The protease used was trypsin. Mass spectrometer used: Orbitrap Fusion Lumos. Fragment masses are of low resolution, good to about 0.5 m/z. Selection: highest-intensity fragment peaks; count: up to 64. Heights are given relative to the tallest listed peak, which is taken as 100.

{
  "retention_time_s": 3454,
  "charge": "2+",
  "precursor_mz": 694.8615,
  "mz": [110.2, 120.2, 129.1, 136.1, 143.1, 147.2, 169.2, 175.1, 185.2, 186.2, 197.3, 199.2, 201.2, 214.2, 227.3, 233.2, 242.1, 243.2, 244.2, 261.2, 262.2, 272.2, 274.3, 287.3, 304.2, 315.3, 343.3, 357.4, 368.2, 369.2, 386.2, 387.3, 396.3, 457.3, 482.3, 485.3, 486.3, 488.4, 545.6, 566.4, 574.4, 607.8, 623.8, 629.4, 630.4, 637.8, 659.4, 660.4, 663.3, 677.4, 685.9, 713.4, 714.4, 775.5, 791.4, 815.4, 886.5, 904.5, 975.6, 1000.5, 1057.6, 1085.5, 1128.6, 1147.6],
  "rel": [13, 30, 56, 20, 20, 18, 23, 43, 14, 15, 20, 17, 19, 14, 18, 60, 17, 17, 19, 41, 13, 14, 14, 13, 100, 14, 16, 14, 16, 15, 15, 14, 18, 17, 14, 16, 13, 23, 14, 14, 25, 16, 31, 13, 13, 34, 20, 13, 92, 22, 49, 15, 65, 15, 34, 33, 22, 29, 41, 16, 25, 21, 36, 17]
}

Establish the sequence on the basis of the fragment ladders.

Converting the precursor at m/z 694.8615 (2+) to neutral mass gives 1387.708 Da.

The y series goes from the C-terminus, and its starting value is water plus a proton (19.018):
y1 175.1: +156.1 = R
y2 304.2: +129.1 = E
y4 566.4: +262.2 = a gap that fits D + F, or D + M(+15.99), or M + M, or V + Y (order open)
y5 663.3: +96.9 = P
y6 791.4: +128.1 = K/Q
y7 904.5: +113.1 = L/I
y8 975.6: +71.1 = A
y10 1147.6: +172.0 = a gap that fits A + T, or D + G (order open)
Spacing between the final y ion and MH+: 241.1 = a gap that fits K/Q + L/I (order open)

b series from the N-terminal end, starting value H+ (1.007):
b2 143.1: +142.1 = perhaps A + A
b3 242.1: +99.0 = V
b 485.3: +243.2 = a gap that fits D + K/Q, or E + N, or G + W, or R + S (order open)
b 1085.5: +600.2 = a gap that this step does not resolve
The whole peptide (MH+ - H2O) lies 285.2 above the last b ion, matching a gap that fits E + R, or V + W (order open)

Sequence with mass gaps: (142.1 Da)V(172.0 Da)AL(K/Q)P(262.2 Da)ER. I and L are not distinguished.

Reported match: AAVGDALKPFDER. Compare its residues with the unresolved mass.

- AA: calculated 142.074, observed 142.1
- GD: calculated 172.048, observed 172.0
- FD: calculated 262.095, observed 262.2
Its calculated mass is 1387.710 Da, and the precursor gives 1387.708.

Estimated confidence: almost certain, 99%
Ion assignments: 120.2 F immonium; 143.1 b2; 175.1 y1; 214.2 a3; 242.1 b3; 304.2 y2; 386.2 a5; 396.3 y6++ or b5-H2O; 457.3 a6; 485.3 b6; 488.4 y8++; 566.4 y4; 574.4 y10++; 623.8 y11++; 659.4 y12++; 663.3 y5; 685.9 prec-H2O++; 791.4 y6; 886.5 y7-H2O; 904.5 y7; 975.6 y8; 1057.6 a11; 1085.5 b11; 1147.6 y10